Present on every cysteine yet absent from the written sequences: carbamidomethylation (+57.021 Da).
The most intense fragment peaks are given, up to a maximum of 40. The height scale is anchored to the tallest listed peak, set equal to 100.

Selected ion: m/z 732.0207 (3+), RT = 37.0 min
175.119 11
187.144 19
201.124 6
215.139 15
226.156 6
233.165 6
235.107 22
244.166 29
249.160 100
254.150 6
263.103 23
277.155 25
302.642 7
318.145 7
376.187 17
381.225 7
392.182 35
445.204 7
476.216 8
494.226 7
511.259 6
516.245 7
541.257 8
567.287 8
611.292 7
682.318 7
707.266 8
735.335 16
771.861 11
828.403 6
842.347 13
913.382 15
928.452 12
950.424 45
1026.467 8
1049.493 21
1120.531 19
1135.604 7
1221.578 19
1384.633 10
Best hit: YLDFLSAYTAVSQGHCHPK
Reliability: 0.99
Alternative assignments: none close
Mods: only the fixed ones
Chemical formula: C99H144N26O29S
Matched intensity: 71%
Bond coverage: 13 of 18
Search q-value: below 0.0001
Stretches of unproven order: Y1-L2, S6-A7, S12-Q13, G14-H15, P18-K19
Labelled peaks: 244.166 [y2], 381.225 [y3], 541.257 [y4], 735.335 [y6], 950.424 [y8], 1049.493 [y9], 1120.531 [y10], 1221.578 [y11], 611.292 [y11^2], 1384.633 [y12], 771.861 [y14^2], 828.403 [y15^2], 277.155 [b2], 392.182 [b3], 226.156 [y2-18], 516.245 [y9-18^2], 249.160 [a2], 201.124 [internal LS], 235.107 [internal AY], 263.103 [internal DF], 376.187 [internal LDF]

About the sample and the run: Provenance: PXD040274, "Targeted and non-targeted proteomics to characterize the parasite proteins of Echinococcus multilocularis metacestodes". Material from Echinococcus multilocularis was analysed. The sample: material: metacestode vesicle tissue; method: nanoLC C18, Q Exactive, data-dependent label-free. The enzyme used for digestion was trypsin. The experiment used HCD for fragmentation.